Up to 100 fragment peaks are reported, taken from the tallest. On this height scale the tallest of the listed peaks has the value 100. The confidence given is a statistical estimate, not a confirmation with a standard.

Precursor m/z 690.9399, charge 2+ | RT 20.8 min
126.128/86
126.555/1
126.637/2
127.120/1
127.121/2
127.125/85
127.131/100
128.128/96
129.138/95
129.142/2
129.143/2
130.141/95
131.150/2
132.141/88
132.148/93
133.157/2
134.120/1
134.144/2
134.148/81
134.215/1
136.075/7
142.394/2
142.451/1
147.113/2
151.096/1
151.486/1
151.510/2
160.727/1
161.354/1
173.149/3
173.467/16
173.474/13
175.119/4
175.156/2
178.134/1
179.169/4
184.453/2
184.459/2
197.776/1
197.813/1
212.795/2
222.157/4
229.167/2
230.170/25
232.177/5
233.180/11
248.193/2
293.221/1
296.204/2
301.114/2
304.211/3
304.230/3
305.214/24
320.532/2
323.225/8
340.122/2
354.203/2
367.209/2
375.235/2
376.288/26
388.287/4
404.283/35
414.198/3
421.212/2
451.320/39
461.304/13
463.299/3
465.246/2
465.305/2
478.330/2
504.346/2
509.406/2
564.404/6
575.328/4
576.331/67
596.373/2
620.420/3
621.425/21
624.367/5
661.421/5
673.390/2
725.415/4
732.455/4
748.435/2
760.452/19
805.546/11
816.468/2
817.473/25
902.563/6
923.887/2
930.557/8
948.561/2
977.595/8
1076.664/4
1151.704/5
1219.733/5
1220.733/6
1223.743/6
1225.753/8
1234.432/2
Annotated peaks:
451.320: y1+
564.404: y2+
621.425: y3+
805.546: y5+
977.595: y7+
404.283: b1+
461.304: b2+
576.331: b3+
760.452: b5+
817.473: b6+
930.557: b7+
902.563: y6-H2O+
376.288: a1+
732.455: a5+
305.214: whole tag
Assignment: [+304.2054]-VGDLAGIK[+304.2054]
Probability: 0.99
Modified residues: an iTRAQ 8-plex tag on the N-terminus and an iTRAQ 8-plex tag on K8; Molecular formula: C48[13C]14H109N15[15N]2O17; Error: +4.0 ppm; Share of listed intensity explained: 23%; Backbone bonds with an ion: 6 of 7; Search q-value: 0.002; Taxon: Saccharomyces cerevisiae

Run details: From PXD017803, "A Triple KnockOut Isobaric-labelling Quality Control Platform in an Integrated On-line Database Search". Source organism: Saccharomyces cerevisiae. Yeast digests labelled with TMTpro following the SL-TMT protocol; analysed on Orbitrap Fusion/Fusion Lumos by real-time search SPS-MS3 or high-resolution MS2. Digestion protease: trypsin. How were the ions fragmented? By HCD.